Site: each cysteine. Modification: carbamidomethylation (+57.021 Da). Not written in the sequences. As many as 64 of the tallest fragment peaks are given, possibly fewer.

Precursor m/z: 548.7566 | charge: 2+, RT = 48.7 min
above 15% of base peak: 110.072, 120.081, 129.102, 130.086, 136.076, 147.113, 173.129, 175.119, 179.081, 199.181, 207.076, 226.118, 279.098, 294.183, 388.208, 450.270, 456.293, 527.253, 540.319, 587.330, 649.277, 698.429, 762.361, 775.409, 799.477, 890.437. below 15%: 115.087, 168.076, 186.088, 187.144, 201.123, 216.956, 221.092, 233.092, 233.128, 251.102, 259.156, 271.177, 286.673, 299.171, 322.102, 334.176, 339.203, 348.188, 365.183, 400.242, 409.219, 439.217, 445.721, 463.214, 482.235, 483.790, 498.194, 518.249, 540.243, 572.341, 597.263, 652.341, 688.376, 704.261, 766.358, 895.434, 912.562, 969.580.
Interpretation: (+43.01)-YDSTHGVFK
Probability: 85%
Modifications: carbamylation on the N-terminus
Precursor mass error: +0.1 ppm
Cleavages seen: 8 of 8
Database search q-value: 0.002
Precursor neutral mass: 1095.499 Da
Labelled peaks: 110.072 [imm(H)] | 120.081 [imm(F)] | 129.102 [y1-H2O] | 130.086 [y1-NH3] | 136.076 [imm(Y)] | 147.113 [y1] | 179.081 [a1] | 207.076 [b1] | 294.183 [y2] | 322.102 [b2] | 388.208 [y7(2+)] | 445.721 [y8(2+)] | 450.270 [y4] | 540.243 [precursor-NH3(2+)] | 587.330 [y5] | 688.376 [y6] | 704.261 [b6] | 775.409 [y7] | 890.437 [y8]

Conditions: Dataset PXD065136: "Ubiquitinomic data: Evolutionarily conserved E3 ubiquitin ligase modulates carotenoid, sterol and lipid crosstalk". In terms of species, the sample is from Phaffia rhodozyma. Recorded for this sample: strain: CBS 6938; genotype: wild type; material: cells; time: 12 h culture; extract: K-ε-GG ubiquitin remnant peptide enrichment. The peptides come from proteins digested with trypsin. Data were collected with HCD fragmentation on Q Exactive HF-X.